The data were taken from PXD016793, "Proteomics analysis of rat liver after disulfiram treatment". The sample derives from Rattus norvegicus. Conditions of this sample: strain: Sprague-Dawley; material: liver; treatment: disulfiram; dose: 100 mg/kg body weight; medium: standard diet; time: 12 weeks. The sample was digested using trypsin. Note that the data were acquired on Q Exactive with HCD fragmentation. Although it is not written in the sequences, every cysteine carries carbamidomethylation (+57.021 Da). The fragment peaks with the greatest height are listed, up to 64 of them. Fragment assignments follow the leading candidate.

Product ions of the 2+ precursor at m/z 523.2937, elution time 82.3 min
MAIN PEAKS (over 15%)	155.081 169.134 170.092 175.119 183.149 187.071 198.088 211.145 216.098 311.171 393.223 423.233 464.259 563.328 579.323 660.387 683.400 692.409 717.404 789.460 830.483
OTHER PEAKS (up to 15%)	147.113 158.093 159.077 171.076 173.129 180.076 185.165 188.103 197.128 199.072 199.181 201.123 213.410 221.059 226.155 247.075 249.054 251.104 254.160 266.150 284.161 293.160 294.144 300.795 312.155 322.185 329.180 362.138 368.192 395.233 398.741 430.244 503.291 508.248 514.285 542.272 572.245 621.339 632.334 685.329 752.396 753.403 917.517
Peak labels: y1-NH3 = 158.093; y1 = 175.119; a2 = 188.103; b2-H2O = 198.088; b2-NH3 = 199.072; b2 = 216.098; b3-H2O = 311.171; b3-NH3 = 312.155; y2 = 322.185; b3 = 329.180; b4-H2O = 368.192; y3 = 393.223; y4 = 464.259; parent-H2O^2 = 514.285; y5 = 563.328; y6 = 660.387; y7 = 717.404; y8 = 830.483; y9 = 917.517
Ranked matches:
1) QSIGPVAAFR: 0.99
Mass error: +1.2 ppm; Explained intensity: 39%; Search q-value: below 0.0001; Organism: Rattus norvegicus